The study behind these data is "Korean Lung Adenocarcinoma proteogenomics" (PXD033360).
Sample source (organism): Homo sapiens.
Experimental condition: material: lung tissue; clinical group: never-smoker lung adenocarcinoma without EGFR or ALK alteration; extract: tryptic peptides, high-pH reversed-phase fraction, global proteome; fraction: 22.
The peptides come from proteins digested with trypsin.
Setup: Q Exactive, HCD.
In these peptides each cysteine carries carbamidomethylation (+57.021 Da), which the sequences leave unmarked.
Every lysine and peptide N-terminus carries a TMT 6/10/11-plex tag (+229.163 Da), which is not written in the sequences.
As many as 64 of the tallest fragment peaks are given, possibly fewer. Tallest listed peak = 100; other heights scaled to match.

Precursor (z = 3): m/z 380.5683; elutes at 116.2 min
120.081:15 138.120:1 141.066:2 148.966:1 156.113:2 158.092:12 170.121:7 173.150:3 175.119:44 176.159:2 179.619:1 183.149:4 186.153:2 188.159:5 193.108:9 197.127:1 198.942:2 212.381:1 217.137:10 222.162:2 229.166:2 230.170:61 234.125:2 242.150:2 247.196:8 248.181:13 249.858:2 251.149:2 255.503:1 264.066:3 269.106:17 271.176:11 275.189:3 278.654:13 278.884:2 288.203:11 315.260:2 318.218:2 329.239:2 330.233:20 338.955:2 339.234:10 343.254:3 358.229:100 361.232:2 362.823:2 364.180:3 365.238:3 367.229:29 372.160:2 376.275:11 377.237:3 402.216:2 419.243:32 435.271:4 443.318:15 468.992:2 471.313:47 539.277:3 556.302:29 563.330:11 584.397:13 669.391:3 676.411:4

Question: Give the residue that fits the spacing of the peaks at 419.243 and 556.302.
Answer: The observed gap, 137.059, agrees with the residue mass of histidine (H), 137.059.

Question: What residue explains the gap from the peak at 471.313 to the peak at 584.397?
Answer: Observed 113.084, residue mass 113.084, matched to leucine or isoleucine (L/I).

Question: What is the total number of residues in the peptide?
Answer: Length: 7 residues.

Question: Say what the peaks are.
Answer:
m/z 158.092: y1-NH3
m/z 175.119: y1
m/z 230.170: cleaved tag
m/z 251.149: internal IH
m/z 269.106: internal HM
m/z 271.176: y2-NH3
m/z 278.654: y4^2
m/z 288.203: y2
m/z 330.233: a1
m/z 358.229: b1
m/z 361.232: b4^2
m/z 402.216: y3-NH3
m/z 419.243: y3
m/z 443.318: a2
m/z 471.313: b2
m/z 539.277: y4-NH3
m/z 556.302: y4
m/z 584.397: b3
m/z 669.391: y5

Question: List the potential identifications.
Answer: QIIHMLR 0.99

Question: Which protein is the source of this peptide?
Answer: Ankyrin repeat domain-containing protein 54 (ANKRD54, Q6NXT1), residues 240 to 246.

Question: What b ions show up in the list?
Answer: b1, b2, b3 and b4.

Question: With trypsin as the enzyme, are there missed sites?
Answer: No missed cleavages.

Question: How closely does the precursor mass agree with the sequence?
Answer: Theoretical m/z 380.5689; mass error -1.5 ppm.